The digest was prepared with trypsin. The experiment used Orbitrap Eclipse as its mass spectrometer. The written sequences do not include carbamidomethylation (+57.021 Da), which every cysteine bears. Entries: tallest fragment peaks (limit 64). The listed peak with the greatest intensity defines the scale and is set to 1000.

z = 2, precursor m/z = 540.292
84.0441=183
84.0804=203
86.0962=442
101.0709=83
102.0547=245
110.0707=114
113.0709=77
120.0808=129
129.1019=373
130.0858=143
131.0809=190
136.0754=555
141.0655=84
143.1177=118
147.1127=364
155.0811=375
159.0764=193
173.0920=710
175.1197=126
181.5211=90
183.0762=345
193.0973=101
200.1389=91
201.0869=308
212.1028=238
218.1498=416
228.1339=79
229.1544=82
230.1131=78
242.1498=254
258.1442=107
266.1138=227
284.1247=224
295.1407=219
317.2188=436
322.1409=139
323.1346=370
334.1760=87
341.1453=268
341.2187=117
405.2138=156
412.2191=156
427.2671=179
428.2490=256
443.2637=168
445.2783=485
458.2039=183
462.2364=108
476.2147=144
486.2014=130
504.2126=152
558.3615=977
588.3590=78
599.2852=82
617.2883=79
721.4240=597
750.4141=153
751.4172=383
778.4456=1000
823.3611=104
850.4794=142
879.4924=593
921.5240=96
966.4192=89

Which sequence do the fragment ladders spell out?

For the precursor at m/z 540.292 in charge state 2+, the neutral mass is 1078.569 Da.

With water plus a proton (19.018) as the starting point, the y ladder from the C-terminus reads:
y1 147.1127: +128.0949 = K
y2 218.1498: +71.0371 = A
y3 317.2188: +99.0690 = V
y4 445.2783: +128.0595 = Q
y5 558.3615: +113.0832 = L/I
y6 721.4240: +163.0625 = Y
y7 778.4456: +57.0216 = G
y8 879.4924: +101.0468 = T
Delta mass, final y ion to intact peptide (MH+): 200.08 = a gap consistent with A + E

The steps fix <200.08>TGYLQVAK, where a mass stands for residues that they leave open. L is written for L/I.

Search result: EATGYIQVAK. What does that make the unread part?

The gap of 200.08 is EA, calculated 200.080.
The whole peptide comes to 1078.566 Da, against 1078.569 measured.

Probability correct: 99%
Fragment annotation: 84.04 (imm(E-H2O)), 84.08 (imm(K-NH3)), 86.10 (imm(L/I)), 101.07 (imm(Q)), 102.05 (a1), 129.10 (y1-H2O), 130.09 (y1-NH3), 131.08 (internal TG-CO), 136.08 (imm(Y)), 141.07 (internal TG-H2O), 147.11 (y1), 159.08 (internal TG), 173.09 (a2), 183.08 (b2-H2O), 200.14 (y2-H2O), 201.09 (b2), 212.10 (internal ATG-H2O), 218.15 (y2), 228.13 (internal QV), 230.11 (internal ATG), 242.15 (internal IQ), 284.12 (b3-H2O), 317.22 (y3), 322.14 (internal TGY), 334.18 (internal GYI), 341.15 (b4-H2O), 341.22 (internal IQV), 405.21 (internal YIQ), 427.27 (y4-H2O), 428.25 (y4-NH3), 445.28 (y4), 462.24 (internal GYIQ), 504.21 (b5-H2O), 558.36 (y5), 617.29 (b6-H2O), 721.42 (y6), 778.45 (y7), 879.49 (y8)